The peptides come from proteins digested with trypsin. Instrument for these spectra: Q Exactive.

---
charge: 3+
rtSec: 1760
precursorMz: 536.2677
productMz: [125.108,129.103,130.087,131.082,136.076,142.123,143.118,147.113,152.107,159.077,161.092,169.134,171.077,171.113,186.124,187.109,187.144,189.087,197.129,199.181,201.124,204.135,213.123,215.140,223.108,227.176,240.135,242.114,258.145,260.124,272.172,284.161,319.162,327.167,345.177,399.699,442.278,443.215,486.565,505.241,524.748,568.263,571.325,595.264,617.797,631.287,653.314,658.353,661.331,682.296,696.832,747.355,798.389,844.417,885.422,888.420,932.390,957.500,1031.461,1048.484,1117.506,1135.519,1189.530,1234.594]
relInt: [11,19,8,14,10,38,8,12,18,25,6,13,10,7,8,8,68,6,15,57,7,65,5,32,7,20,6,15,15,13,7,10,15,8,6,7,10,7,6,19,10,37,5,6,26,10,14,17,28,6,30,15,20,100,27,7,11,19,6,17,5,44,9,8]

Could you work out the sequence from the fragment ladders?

The precursor sits at m/z 536.2677 with charge 3+, so the neutral mass is 1605.781 Da.

The y-ion series, read from the C-terminus, with a start of 19.018 (water plus a proton):
y1 147.113: +128.095 = K
y2 204.135: +57.022 = G
y3 319.162: +115.027 = D
y4 505.241: +186.079 = W
y? 661.331: +156.090 = a gap that fits R, or G + V (order open)
y? 798.389: +137.058 = H
y? 885.422: +87.033 = S
y? 1048.484: +163.062 = Y
y? 1135.519: +87.035 = S
y? 1234.594: +99.075 = V
Whole peptide (MH+) minus the last y ion: 372.19 = a gap, left open

Sequence with mass gaps: [372.19]VSYSH[156.090]WDGK.

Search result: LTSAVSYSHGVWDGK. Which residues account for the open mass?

372.19 = LTSA (calculated 372.201)
156.090 = GV (calculated 156.090)
The peptide's calculated mass is 1605.779 Da.

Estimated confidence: 0.99
Matched peaks:
m/z 147.11: y1
m/z 204.14: y2
m/z 319.16: y3
m/z 505.24: y4
m/z 661.33: y6
m/z 798.39: y7
m/z 399.70: y7++
m/z 885.42: y8
m/z 443.22: y8++
m/z 1048.48: y9
m/z 524.75: y9++
m/z 1135.52: y10
m/z 568.26: y10++
m/z 1234.59: y11
m/z 617.80: y11++
m/z 653.31: y12++
m/z 696.83: y13++
m/z 747.36: y14++
m/z 215.14: b2
m/z 129.10: y1-H2O
m/z 130.09: y1-NH3
m/z 186.12: y2-H2O
m/z 187.11: y2-NH3
m/z 1031.46: y9-NH3
m/z 1117.51: y10-H2O
m/z 197.13: b2-H2O
m/z 284.16: b3-H2O
m/z 187.14: a2
m/z 131.08: int. SA-CO
m/z 143.12: int. AV-CO
m/z 159.08: int. SA
m/z 161.09: int. TS-CO
m/z 171.08: int. TS-H2O
m/z 171.11: int. AV
m/z 189.09: int. TS
m/z 240.14: int. SAV-H2O
m/z 242.11: int. TSA-H2O
m/z 258.15: int. SAV
m/z 260.12: int. TSA
m/z 345.18: int. SAVS
m/z 136.08: imm Y
Likely also present: ILGESEGLPR [z=2] - b2 227.18, y2 272.17, y4 442.28, y5 571.33, y6 658.35, y8 844.42, y9 957.50